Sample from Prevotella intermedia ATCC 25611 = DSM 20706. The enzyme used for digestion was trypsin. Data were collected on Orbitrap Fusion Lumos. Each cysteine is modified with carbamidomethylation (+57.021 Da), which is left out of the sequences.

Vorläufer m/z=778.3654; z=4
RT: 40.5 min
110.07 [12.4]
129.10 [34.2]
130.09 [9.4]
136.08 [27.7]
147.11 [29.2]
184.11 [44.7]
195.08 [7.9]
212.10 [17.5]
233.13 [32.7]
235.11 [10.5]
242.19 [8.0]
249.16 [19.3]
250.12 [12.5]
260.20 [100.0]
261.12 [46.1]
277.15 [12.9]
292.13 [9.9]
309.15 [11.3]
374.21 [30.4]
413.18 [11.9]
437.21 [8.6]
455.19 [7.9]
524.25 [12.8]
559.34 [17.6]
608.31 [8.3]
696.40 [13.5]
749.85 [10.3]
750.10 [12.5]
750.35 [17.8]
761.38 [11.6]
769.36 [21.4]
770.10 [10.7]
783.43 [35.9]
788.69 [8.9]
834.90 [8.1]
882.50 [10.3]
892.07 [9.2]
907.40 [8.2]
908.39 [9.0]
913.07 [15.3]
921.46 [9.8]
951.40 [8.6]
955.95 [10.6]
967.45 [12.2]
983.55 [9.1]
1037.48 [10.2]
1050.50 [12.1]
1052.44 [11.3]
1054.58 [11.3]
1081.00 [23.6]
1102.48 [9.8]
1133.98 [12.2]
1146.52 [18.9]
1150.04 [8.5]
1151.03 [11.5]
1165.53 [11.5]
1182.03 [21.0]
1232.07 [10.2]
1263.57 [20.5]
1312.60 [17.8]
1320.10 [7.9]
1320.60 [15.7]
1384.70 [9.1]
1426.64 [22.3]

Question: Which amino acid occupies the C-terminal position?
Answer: It is lysine (K).

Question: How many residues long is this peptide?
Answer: 27 amino acid residues.

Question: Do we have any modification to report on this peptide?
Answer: Yes. To report: oxidation on M13.

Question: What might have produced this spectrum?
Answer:
1) NPPYLYAMSYNQM(ox)HNSEATVSHALDIK | 99%

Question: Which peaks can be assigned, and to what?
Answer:
- 110.07: imm H
- 129.10: y1-H2O
- 130.09: y1-NH3
- 136.08: imm Y
- 147.11: y1
- 184.11: a2
- 195.08: b2-NH3
- 212.10: b2
- 233.13: internal PY-CO
- 235.11: internal YA
- 242.19: y2-H2O
- 249.16: internal YL-CO
- 260.20: y2
- 261.12: internal PY
- 277.15: internal YL
- 292.13: b3-NH3
- 309.15: b3
- 374.21: internal PYL
- 437.21: internal HALD
- 455.19: b4-NH3
- 559.34: y5
- 608.31: internal PYLYA
- 696.40: y6
- 749.85: y26^4
- 750.10: y26^4 M+1
- 750.35: y26^4 M+2
- 761.38: y14^2
- 783.43: y7
- 834.90: y15^2
- 882.50: y8
- 955.95: y17^2
- 983.55: y9
- 1037.48: b9
- 1054.58: y10
- 1081.00: y19^2
- 1146.52: y20^2
- 1150.04: y21-CH4SO^2
- 1182.03: y21^2
- 1263.57: y22^2
- 1320.10: y23^2
- 1320.60: y23^2 M+1
- 1384.70: y13
Probably mixed in: KNFDEDEIELFR (2+), giving y7 921.46, y8 1050.50, y9 1165.53, y10 1312.60, y11 1426.64